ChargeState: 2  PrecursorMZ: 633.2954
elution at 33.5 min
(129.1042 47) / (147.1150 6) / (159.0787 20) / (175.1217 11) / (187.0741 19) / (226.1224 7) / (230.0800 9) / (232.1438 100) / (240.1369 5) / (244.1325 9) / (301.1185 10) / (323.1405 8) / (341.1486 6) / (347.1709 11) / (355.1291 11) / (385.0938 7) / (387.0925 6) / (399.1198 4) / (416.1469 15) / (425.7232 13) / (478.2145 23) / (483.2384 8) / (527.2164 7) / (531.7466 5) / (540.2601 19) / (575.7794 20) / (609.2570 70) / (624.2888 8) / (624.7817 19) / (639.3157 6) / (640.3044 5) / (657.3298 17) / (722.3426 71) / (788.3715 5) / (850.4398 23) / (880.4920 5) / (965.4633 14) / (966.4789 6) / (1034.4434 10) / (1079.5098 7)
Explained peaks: 175.1217 is y1 +R, 232.1438 is y2 +G, 347.1709 is y3 +D, 478.2145 is y4 +M, 609.2570 is y5 +M, 722.3426 is y6 +L, 850.4398 is y7 +K, 425.7232 is y7++, 965.4633 is y8 +D, 483.2384 is y8++, 1079.5098 is y9 +N, 540.2601 is y9++, 575.7794 is y10++ +A, 187.0741 is b2 +DA, 301.1185 is b3 +N, 416.1469 is b4 +D, 657.3298 is b6 +KL, 788.3715 is b7 +M, 1034.4434 is b9 +MD, 531.7466 is y9-NH3++, 399.1198 is b4-NH3, 527.2164 is b5-NH3, 639.3157 is b6-H2O, 640.3044 is b6-NH3, 159.0787 is a2, 624.2888 is precursor-H2O++, 624.7817 is precursor-NH3++, 230.0800 is internal-ND, 244.1325 is internal-DK
Peptide: DANDKLMMDGR, 0.99
Modifications: none
Mass error: +17.6 ppm
Intensity explained: 83%
Backbone bonds with an ion: 10 of 10
Observed mass: 1264.576 Da
Residues whose order the peaks leave open: none

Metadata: The sample: material: bacterial cells; medium: meat simulation medium; time: exponential growth phase. The proteins were cleaved with trypsin. How were the spectra acquired? On Q Exactive HF-X, using HCD.